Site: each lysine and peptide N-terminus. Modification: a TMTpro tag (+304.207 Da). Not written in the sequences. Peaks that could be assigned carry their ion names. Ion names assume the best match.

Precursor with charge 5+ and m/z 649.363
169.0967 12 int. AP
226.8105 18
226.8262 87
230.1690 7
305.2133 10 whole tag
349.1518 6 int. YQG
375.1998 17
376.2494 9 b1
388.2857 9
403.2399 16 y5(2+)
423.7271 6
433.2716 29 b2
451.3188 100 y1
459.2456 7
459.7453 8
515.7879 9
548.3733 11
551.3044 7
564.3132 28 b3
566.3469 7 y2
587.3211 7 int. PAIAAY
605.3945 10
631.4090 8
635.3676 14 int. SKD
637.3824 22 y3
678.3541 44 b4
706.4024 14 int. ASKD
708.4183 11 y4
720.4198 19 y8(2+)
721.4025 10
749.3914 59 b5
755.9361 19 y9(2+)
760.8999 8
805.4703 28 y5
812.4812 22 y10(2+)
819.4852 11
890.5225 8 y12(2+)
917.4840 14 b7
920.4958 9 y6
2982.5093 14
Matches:
  AGMNAPAIAAYQGVLASKDPAADK, 99%
Modifications: only the fixed ones; Formula: C125[13C]21H239N31[15N]6O42S; Calculated monoisotopic mass: 3241.7951 Da; Share of listed intensity explained: 67%; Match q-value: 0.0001; Source protein: Adventurous gliding motility protein U (agmU, Q6MPL7); Neutral mass: 3241.779 Da; Order not shown by the fragments: P6-A7, I8-Q12, G13-V14, S17-K18

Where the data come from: The origin of the sample is Bdellovibrio bacteriovorus HD100. Sample conditions: strain: HD100 and K-12 MG1655; material: cell pellet; genotype: wild type; medium: Ca/HEPES buffer. Peptides were generated by digestion with trypsin. Run on Orbitrap Fusion Lumos.